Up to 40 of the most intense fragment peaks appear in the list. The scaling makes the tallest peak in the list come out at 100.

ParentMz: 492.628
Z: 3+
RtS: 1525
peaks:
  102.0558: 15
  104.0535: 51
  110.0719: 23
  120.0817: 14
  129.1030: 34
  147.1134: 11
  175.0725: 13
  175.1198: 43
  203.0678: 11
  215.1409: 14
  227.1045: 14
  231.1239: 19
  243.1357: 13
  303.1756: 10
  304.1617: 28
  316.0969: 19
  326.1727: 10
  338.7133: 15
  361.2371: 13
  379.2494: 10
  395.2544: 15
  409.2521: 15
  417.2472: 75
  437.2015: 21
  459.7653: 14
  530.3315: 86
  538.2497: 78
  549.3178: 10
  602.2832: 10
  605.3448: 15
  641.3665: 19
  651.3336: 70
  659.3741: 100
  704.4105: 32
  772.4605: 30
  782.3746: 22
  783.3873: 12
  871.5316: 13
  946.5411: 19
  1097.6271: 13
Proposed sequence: IKHPEVLEILER
ID confidence: very high
Modified residues: none; Chemical formula: C67H114N18O19; Calculated monoisotopic mass: 1474.8508 Da; Intensity explained: 59%; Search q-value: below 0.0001; Precursor neutral mass: 1474.862 Da
Ions assigned:
ion	m/z
imm E	102.0558
imm H	110.0719
y1	175.1198
int LE-CO	215.1409
int PE	227.1045
int LE	243.1357
b5^2+	303.1756
y2	304.1617
int PEV	326.1727
b3-H2O	361.2371
b3	379.2494
b7^2+	409.2521
y3	417.2472
y4	530.3315
y9^2+	549.3178
b5	605.3448
y5-H2O	641.3665
y5	659.3741
b6	704.4105
y6	772.4605
y7	871.5316
b8	946.5411
y9	1097.6271
Looks chimeric with: DSMLTMMR/2 at m/z 492.72, with b2 203.0678, y3 437.2015, y4 538.2497, y5 651.3336, y6 782.3746

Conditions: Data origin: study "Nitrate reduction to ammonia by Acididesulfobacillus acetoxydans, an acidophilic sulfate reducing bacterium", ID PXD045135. Sample source (organism): Acididesulfobacillus acetoxydans. Experimental condition: strain: DSM 29876; material: cells; medium: anoxic basal medium with glycerol and yeast extract; time: mid-exponential phase; treatment: nitrate as electron acceptor (20 mM nitrate). For digestion, trypsin was used. Instrument: Orbitrap Exploris 480, HCD.